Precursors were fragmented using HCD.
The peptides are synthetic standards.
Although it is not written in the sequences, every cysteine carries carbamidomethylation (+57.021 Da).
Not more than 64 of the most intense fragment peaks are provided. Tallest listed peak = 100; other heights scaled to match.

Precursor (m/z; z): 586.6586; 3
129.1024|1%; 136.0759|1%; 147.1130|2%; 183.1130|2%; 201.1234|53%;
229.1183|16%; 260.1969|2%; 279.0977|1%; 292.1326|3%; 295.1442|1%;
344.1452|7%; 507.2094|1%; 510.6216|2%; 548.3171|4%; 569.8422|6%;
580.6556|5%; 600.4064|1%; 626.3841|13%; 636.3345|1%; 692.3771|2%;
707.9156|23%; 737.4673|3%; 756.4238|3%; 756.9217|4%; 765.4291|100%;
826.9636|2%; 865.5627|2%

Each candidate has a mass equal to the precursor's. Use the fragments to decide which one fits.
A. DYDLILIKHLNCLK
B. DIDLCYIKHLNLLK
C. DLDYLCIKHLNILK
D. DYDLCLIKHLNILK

Option C. Ion types: b and y; matched: 6 for A, 10 for B, 12 for C and 9 for D.

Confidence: very strong, 99%
Annotated peaks: 765.4291 = y12^2+, 201.1234 = a2, 707.9156 = y11^2+, 229.1183 = b2, 626.3841 = y10^2+, 344.1452 = b3, 569.8422 = y9^2+, 580.6556 = precursor-18^3+, 756.9217 = y12-17^2+, 548.3171 = y13^3+, 756.4238 = y12-18^2+, 737.4673 = y6, 147.1130 = y1, 510.6216 = y12^3+, 260.1969 = y2, 865.5627 = y7, 129.1024 = y1-18, 136.0759 = immonium Y, 507.2094 = b4, 279.0977 = int. DY, 600.4064 = y5